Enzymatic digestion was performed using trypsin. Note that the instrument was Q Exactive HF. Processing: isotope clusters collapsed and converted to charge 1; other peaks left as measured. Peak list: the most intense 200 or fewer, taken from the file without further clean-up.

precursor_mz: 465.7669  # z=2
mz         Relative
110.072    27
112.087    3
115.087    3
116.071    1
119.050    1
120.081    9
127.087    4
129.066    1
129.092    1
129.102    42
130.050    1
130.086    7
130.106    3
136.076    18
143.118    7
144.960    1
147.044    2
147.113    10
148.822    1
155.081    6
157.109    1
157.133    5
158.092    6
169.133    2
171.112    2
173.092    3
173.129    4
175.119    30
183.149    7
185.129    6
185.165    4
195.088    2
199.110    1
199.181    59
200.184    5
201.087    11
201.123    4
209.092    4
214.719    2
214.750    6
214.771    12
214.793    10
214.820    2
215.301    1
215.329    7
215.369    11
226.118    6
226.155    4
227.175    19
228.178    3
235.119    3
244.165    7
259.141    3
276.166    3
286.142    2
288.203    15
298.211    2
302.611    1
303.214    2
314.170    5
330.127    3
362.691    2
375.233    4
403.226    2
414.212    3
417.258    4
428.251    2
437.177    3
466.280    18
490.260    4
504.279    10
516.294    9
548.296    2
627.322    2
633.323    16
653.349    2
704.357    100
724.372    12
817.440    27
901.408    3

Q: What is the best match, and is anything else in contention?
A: ILAEEVTR [99%]

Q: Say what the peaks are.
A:
704.36: y6+
199.18: a2+
175.12: y1+
817.44: y7+
227.18: b2+
633.32: y5+
201.09: int(AE)
504.28: y4+
185.13: int(LA)
158.09: y1-NH3+
200.18: a2+ isotope
157.13: int(LA-CO)
314.17: int(LAE)
201.12: int(VT)
173.13: int(VT-CO)
375.23: y3+
259.14: y2-NH3+
276.17: y2+
173.09: int(AE-CO)
112.09: R-NH3 immonium
330.13: int(AEE)
228.18: b2+ isotope
298.21: b3+
157.11: y1-H2O+

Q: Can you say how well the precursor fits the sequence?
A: The deviation from the calculated m/z of 465.7664 is +1.1 ppm.

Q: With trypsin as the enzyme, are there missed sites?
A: None were missed.

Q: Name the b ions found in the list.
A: b2 and b3.

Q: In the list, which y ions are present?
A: y1, y2, y3, y4, y5, y6 and y7.